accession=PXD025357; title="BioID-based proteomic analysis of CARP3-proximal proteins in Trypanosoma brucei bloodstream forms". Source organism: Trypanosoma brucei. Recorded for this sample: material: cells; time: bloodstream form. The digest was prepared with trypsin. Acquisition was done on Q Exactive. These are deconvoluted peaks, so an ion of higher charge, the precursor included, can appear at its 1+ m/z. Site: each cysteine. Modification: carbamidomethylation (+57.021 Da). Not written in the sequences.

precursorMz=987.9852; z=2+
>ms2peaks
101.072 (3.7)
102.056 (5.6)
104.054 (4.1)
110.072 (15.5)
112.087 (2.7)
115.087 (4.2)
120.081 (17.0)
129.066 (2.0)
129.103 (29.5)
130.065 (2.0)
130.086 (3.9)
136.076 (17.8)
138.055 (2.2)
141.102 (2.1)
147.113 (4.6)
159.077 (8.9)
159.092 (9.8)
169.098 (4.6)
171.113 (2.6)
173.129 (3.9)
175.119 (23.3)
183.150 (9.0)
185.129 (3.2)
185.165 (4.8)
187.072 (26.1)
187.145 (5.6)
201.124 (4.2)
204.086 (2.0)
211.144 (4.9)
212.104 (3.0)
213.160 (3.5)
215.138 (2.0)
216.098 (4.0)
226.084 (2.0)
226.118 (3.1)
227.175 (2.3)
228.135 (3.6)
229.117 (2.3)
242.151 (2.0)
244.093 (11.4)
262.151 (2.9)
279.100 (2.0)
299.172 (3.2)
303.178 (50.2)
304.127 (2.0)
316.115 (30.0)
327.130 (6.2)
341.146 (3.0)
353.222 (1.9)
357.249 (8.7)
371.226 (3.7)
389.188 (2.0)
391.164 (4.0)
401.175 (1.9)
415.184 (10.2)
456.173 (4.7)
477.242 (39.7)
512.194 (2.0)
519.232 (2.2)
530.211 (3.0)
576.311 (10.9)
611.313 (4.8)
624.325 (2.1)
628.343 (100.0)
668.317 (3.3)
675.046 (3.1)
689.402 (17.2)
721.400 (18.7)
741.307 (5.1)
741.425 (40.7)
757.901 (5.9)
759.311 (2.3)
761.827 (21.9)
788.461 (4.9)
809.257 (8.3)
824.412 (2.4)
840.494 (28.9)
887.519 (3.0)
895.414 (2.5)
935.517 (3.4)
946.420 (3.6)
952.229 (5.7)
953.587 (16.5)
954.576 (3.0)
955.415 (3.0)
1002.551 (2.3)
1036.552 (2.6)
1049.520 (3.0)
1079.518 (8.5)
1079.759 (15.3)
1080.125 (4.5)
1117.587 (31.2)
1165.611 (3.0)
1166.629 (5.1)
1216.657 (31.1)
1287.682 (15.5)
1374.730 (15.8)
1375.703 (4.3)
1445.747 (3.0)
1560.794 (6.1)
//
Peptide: DAEVDASAVDDVVLVGGSTR [secure]
Elemental formula: C81H135N23O34
Bonds covered: 15 of 19
Protein match: Heat shock 70 kDa protein, putative (Tb07.29K4.620, Q57VR7)
Location: 323-342
Organism: Trypanosoma brucei
Measured neutral mass: 1973.956 Da
Explained peaks: 102.056: imm(E), 112.087: imm(R-NH3), 159.077: a2, 175.119: y1, 187.072: b2, 316.115: b3, 415.184: b4, 477.242: y5, 512.194: b5-H2O, 530.211: b5, 576.311: y6, 689.402: y7, 741.307: b8-H2O, 759.311: b8, 788.461: y8, 887.519: y9, 955.415: b10-H2O, 1002.551: y10, 1117.587: y11, 1216.657: y12, 1287.682: y13, 1374.730: y14, 1445.747: y15, 1560.794: y16